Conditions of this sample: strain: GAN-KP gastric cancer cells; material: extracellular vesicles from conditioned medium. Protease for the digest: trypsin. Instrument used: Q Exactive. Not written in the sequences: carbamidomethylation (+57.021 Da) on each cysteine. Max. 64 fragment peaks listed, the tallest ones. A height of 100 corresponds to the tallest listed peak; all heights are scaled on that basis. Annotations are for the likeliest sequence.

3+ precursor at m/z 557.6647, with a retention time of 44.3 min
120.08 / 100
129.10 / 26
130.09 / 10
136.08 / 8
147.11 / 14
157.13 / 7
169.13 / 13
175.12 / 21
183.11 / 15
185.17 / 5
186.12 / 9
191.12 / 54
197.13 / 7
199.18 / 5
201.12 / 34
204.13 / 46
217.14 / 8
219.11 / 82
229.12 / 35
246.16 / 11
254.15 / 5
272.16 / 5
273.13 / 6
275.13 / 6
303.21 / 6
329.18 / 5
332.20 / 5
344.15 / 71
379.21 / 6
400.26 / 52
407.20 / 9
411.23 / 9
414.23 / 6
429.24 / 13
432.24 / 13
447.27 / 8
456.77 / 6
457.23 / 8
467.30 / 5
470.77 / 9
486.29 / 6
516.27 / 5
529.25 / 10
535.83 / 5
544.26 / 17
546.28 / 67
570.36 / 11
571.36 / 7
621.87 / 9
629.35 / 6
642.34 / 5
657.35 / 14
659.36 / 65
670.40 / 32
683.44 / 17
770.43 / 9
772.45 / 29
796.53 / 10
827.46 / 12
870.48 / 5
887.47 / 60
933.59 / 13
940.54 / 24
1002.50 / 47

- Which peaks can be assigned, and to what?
  147.11 is y1 +K, 204.13 is y2 +G, 303.21 is y3 +V, 400.26 is y4 +P, 570.36 is y6 +GL, 683.44 is y7 +L, 796.53 is y8 +I, 933.59 is y9 +H, 467.30 is y9(2+), 535.83 is y10(2+) +H, 621.87 is y12(2+) +TA, 670.40 is y13(2+) +P, 447.27 is y13(3+), 219.11 is b2 +FA, 332.20 is b3 +L, 129.10 is y1-18, 130.09 is y1-17, 186.12 is y2-18, 191.12 is a2, 254.15 is int PVG, 407.20 is int PTAH, 544.26 is int PTAHH, 657.35 is int PTAHHI, 120.08 is imm F

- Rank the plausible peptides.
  {"FALPTAHHILGLPVGK": 0.99}